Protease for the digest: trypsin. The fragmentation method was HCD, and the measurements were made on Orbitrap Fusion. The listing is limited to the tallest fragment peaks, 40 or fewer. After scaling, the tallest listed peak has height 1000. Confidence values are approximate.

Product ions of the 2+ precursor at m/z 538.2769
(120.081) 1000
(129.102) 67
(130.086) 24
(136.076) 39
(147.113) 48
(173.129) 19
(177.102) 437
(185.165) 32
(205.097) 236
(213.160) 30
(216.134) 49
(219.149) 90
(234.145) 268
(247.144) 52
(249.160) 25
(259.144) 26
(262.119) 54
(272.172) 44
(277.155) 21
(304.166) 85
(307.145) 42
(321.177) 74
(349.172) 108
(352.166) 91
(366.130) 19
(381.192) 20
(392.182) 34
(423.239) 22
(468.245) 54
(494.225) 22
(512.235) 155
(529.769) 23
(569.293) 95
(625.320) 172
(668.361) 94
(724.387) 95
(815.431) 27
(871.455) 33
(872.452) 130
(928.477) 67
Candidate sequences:
- FGFVIYDSK | confident
Mods: none | Calculated monoisotopic mass: 1074.5386 Da | Mass error: +0.6 ppm | Explained intensity: 83% | Precursor neutral mass: 1074.539 Da | Residues the ladder does not order: none
Identified fragments: {"y1": 147.11, "y2": 234.15, "y3": 349.17, "y4": 512.24, "y5": 625.32, "y6": 724.39, "y7": 871.46, "y8": 928.48, "b2": 205.10, "b3": 352.17, "y1-H2O": 129.10, "y1-NH3": 130.09, "y2-H2O": 216.13, "y4-H2O": 494.23, "a2": 177.10, "p-NH3²⁺": 529.77, "int VI-CO": 185.17, "int VI": 213.16, "int FV-CO": 219.15, "int FV": 247.14, "int IY-CO": 249.16, "int IY": 277.16, "int GFV": 304.17, "int YDS": 366.13, "int IYD": 392.18, "Imm-F": 120.08, "Imm-Y": 136.08}